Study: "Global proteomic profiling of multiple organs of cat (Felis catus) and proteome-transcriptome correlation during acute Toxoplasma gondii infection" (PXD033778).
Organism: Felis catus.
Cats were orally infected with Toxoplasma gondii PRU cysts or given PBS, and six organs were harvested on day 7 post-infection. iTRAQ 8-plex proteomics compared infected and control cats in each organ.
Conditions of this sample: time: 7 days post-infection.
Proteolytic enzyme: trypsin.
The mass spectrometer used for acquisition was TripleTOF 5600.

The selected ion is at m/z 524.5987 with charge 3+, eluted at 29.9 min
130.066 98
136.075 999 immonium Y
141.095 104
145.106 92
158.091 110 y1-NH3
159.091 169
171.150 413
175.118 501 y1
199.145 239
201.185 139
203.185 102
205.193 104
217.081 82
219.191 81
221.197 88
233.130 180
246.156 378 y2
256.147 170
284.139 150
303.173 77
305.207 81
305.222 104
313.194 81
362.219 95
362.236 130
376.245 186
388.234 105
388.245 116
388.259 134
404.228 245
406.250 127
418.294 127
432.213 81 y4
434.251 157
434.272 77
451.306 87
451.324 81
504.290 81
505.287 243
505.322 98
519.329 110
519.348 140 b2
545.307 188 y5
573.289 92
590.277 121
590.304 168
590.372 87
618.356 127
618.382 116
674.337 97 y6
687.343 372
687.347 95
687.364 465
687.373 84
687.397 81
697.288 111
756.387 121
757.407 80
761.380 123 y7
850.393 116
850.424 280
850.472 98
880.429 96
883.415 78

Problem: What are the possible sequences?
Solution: [+304.2054]-TLYESELADAR, secure

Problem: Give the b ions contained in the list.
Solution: b2.